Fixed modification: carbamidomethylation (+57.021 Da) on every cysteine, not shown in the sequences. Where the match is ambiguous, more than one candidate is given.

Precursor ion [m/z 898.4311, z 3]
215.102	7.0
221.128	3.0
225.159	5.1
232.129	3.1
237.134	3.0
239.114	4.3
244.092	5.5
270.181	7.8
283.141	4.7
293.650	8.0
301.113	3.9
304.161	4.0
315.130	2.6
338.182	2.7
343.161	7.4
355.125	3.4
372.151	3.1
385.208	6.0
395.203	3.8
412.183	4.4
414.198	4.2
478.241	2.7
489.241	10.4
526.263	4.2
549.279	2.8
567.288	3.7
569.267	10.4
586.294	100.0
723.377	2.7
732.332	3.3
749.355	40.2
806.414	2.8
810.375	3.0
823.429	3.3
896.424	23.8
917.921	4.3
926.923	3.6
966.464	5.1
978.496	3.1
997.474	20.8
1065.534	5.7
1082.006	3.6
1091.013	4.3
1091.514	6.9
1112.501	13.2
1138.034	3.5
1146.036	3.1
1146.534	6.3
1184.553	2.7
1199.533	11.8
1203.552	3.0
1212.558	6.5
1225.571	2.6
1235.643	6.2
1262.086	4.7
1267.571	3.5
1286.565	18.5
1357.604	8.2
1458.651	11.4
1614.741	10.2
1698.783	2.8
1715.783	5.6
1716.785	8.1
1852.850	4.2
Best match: AVVDQGATVHTGVTASSDTFYPGQER (very high)
Formula: C115H177N33O42; Calculated mass: 2692.2729 Da; Mass error: -0.5 ppm; Matched intensity: 87%; Cleavages seen: 18 of 25; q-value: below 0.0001; Taxon: Aliivibrio salmonicida; Order not shown by the fragments: A1-V2, G6-V9, G12-V13, G23-Q24, E25-R26
Annotated peaks:
215.102	7.0 VD internal
221.128	3.0 ?
225.159	5.1 ?
232.129	3.1 ?
237.134	3.0 VH internal
239.114	4.3 HT internal
244.092	5.5 DQ internal
270.181	7.8 b3
283.141	4.7 PGQ internal
293.650	8.0 y5^2
301.113	3.9 DQG internal
304.161	4.0 y2
315.130	2.6 GQE internal
338.182	2.7 TVH internal
343.161	7.4 VDQ internal
355.125	3.4 ?
372.151	3.1 DQGA internal
385.208	6.0 b4
395.203	3.8 VHTG internal
412.183	4.4 TFY internal
414.198	4.2 ?
478.241	2.7 ?
489.241	10.4 y4
526.263	4.2 ?
549.279	2.8 ?
567.288	3.7 ?
569.267	10.4 y5-NH3
586.294	100.0 y5
723.377	2.7 ?
732.332	3.3 y6-NH3
749.355	40.2 y6
806.414	2.8 ?
810.375	3.0 ?
823.429	3.3 b9-H2O
896.424	23.8 y7
917.921	4.3 y17-H2O^2
926.923	3.6 y17^2
966.464	5.1 ?
978.496	3.1 b10
997.474	20.8 y8
1065.534	5.7 ?
1082.006	3.6 y21-H2O^2
1091.013	4.3 y21^2
1091.514	6.9 y21^2 iso1
1112.501	13.2 y9
1138.034	3.5 ?
1146.036	3.1 y22-H2O^2
1146.534	6.3 y22-NH3^2
1184.553	2.7 ?
1199.533	11.8 y10
1203.552	3.0 y23-H2O^2
1212.558	6.5 y23^2
1225.571	2.6 ?
1235.643	6.2 b13
1262.086	4.7 y24^2
1267.571	3.5 ?
1286.565	18.5 y11
1357.604	8.2 y12
1458.651	11.4 y13
1614.741	10.2 y15
1698.783	2.8 ?
1715.783	5.6 y16
1716.785	8.1 y16 iso1
1852.850	4.2 y17

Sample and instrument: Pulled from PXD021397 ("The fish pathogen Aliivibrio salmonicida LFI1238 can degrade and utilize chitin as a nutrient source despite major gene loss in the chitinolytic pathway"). Origin (species): Aliivibrio salmonicida LFI1238. The sample: strain: LFI1238; medium: minimal medium with 1% beta-chitin as sole carbon source; time: mid-exponential phase. Digest: trypsin. Fragmentation by HCD; spectra measured on Q Exactive.